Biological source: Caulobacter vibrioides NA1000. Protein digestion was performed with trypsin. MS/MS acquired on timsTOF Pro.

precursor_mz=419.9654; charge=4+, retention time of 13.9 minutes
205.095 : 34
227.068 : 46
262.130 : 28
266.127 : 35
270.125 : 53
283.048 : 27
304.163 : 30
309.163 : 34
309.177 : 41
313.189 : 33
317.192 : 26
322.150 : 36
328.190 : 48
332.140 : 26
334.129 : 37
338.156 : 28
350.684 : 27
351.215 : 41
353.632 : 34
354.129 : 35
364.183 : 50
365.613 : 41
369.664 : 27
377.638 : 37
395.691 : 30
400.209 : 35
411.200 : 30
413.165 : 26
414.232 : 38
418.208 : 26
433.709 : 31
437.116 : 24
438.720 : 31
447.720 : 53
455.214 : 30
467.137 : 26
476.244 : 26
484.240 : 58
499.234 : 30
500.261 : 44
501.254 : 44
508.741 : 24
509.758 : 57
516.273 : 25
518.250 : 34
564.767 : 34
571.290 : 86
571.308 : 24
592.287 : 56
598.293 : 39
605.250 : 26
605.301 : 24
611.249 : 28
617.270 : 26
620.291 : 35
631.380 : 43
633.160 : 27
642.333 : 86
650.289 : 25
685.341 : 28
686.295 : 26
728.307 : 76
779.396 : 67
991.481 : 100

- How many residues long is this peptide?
  Residue count: 16.

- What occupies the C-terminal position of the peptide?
  Arginine, written R.

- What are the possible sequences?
  IGHIAGHPDHAASTHR
Confidence: 99%

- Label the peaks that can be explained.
  y9 at 991.481, y5 at 571.290, y6 at 642.333, y7 at 779.396, y8++ at 447.720, y4 at 500.261, AGH internal at 266.127, y12-NH3++ at 620.291, b10++ at 518.250, y10++ at 564.767, y13++ at 685.341

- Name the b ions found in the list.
  b10.

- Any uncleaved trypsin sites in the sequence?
  It has none.

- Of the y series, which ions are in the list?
  y4, y5, y6, y7, y8, y9, y10 and y13.

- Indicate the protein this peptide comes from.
  LacI-family transcriptional regulator (CCNA_01020, A0A0H3C5A4), residues 181 to 196.